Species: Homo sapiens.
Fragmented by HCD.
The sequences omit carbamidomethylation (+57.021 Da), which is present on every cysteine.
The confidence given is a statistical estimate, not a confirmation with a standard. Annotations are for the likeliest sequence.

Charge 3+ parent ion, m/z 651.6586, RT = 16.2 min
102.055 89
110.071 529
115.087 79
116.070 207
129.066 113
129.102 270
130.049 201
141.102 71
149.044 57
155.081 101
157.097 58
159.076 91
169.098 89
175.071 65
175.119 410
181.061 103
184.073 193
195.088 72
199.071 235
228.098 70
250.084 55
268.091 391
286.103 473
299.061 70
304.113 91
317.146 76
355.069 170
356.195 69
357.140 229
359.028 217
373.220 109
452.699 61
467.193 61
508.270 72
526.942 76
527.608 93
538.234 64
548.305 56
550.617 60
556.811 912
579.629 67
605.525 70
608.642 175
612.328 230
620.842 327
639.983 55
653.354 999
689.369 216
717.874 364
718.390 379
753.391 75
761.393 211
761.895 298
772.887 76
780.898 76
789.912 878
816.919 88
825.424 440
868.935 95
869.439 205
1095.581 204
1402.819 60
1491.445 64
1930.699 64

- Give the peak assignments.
  175.119 y1 +R
373.220 y3 +PT
556.811 y10^2
620.842 y11^2 +Q
689.369 y12^2 +H
717.874 y13^2 +G
761.393 y14^2 +S
789.912 y15^2 +G
825.424 y16^2 +A
550.617 y16^3
868.935 y17^2 +S
579.629 y17^3
608.642 y18^3 +S
130.049 b1 +[Acetyl]-S
304.113 b3 +SS
357.140 b8^2
356.195 y3-NH3
1095.581 y10-NH3
548.305 y10-NH3^2
612.328 y11-NH3^2
780.898 y15-H2O^2
816.919 y16-NH3^2
199.071 b2-H2O
286.103 b3-H2O
102.055 a1
129.066 internal AG
159.076 internal SA
175.071 internal SS
195.088 internal GH
110.071 imm H
761.895 y14^2 iso1

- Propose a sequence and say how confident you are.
  * [Acetyl]-SSSAGSGHQPSQSRAIPTR (0.99)